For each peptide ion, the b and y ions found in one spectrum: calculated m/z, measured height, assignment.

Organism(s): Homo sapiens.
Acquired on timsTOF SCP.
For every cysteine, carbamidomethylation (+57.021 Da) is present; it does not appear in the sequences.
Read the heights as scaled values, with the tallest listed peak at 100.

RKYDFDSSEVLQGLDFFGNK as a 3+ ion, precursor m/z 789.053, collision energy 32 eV
318.177 59% y3+
448.267 44% b3+
465.246 58% y4+
513.256 73% y9++
563.294 37% b4+
564.751 100% b9++
569.798 51% y10++
612.314 36% y5+
614.286 85% b10++
670.828 79% b11++
727.341 44% y6+
734.857 31% b12++
763.368 51% b13++
770.886 63% y14++
825.389 36% b6+
840.425 40% y7+
897.446 48% y8+
950.957 31% b16++
1024.492 67% b17++
1025.505 12% y9+
1053.002 47% b18++
1128.496 42% b9+
1138.589 39% y10+

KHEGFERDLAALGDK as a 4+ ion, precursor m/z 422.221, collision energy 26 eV
198.106 4% b3++
262.140 38% y2+
266.161 42% b2+
319.161 40% y3+
395.204 32% b3+
432.245 100% y4+
500.236 70% b8++
503.282 45% y5+
556.778 67% b9++
574.320 28% y6+
592.296 80% b10++
627.815 37% b11++
687.404 27% y7+
770.381 23% b14++
1183.585 21% b10+

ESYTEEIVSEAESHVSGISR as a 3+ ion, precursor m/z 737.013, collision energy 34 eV
262.151 45% y2+
380.145 49% b3+
432.257 31% y4+
481.193 52% b4+
486.249 43% y9++
519.289 53% y5+
610.235 61% b5+
618.357 55% y6+
629.805 100% y12++
679.339 74% y13++
735.881 92% y14++
739.278 7% b6+
755.416 53% y7+
800.402 63% y15++
864.924 54% y16++
915.447 62% y17++
951.431 65% b8+
971.490 55% y9+
996.979 53% y18++
1040.495 42% y19++
1042.528 23% y10+
1258.602 21% y12+

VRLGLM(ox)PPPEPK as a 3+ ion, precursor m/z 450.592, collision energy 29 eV
244.166 7% y2+
284.160 77% y5++
369.261 46% b3+
426.282 49% b4+
470.261 79% y4+
539.366 100% b5+
567.314 14% y5+
664.366 24% y6+
686.402 47% b6+

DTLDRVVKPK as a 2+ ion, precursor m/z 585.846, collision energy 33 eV
244.166 41% y2+
330.166 58% b3+
372.261 63% y3+
570.397 100% y5+
601.294 73% b5+
700.362 28% b6+
726.498 86% y6+
799.431 42% b7+
841.525 54% y7+
927.526 66% b8+

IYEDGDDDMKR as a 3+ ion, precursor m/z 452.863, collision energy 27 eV
275.144 26% y4++
277.155 30% b2+
303.214 43% y2+
332.658 28% y5++
390.171 34% y6++
406.197 11% b3+
418.682 58% y7++
434.254 40% y3+
476.195 100% y8++
540.717 23% y9++
549.281 21% y4+
622.248 38% y10++
664.308 78% y5+
779.335 10% y6+
836.357 33% y7+
951.384 50% y8+
1080.426 16% y9+

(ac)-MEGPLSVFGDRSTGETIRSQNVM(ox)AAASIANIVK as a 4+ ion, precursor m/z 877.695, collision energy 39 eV
359.265 47% y3+
473.308 53% y4+
544.345 94% y5+
570.259 85% b5+
657.291 70% b6+
657.429 98% y6+
723.393 29% y14++
744.461 71% y7+
766.909 99% y15++
815.499 20% y8+
886.536 64% y9+
903.428 38% b8+
957.573 100% y10+
960.450 43% b9+

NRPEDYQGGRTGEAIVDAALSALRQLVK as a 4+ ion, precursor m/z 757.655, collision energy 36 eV
246.181 63% y2+
514.335 65% y9++
585.372 85% y11++
612.274 77% b5+
643.425 46% y5+
756.509 90% y6+
766.348 74% b14++
784.480 93% y15++
822.890 72% b15++
827.546 88% y7+
914.578 89% y8+
929.938 88% b17++
965.456 68% b18++
1000.975 39% b19++
1098.699 22% y10+
1169.736 100% y11+

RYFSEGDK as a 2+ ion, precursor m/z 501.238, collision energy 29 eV
262.140 90% y2+
319.161 100% y3+
320.172 30% b2+
467.240 61% b3+
535.236 72% y5+
554.272 61% b4+
682.304 56% y6+
683.315 42% b5+
740.336 46% b6+
845.368 31% y7+
855.363 58% b7+

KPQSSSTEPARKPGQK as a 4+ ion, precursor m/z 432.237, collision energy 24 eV
354.214 45% b3+
429.246 52% y4+
441.269 58% y8++
505.791 100% y9++
528.278 53% b5+
556.315 77% y10++
615.310 60% b6+
643.347 78% y12++
713.442 64% y6+
716.357 40% b7+

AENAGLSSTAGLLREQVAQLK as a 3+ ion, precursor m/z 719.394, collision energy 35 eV
260.197 54% y2+
315.130 98% b3+
386.167 72% b4+
388.255 49% y3+
443.188 74% b5+
459.293 98% y4+
556.273 62% b6+
671.360 43% b14++
757.438 94% y14++
800.954 72% y15++
857.497 100% y16++
886.007 96% y17++
921.526 94% y18++
1072.527 70% b12+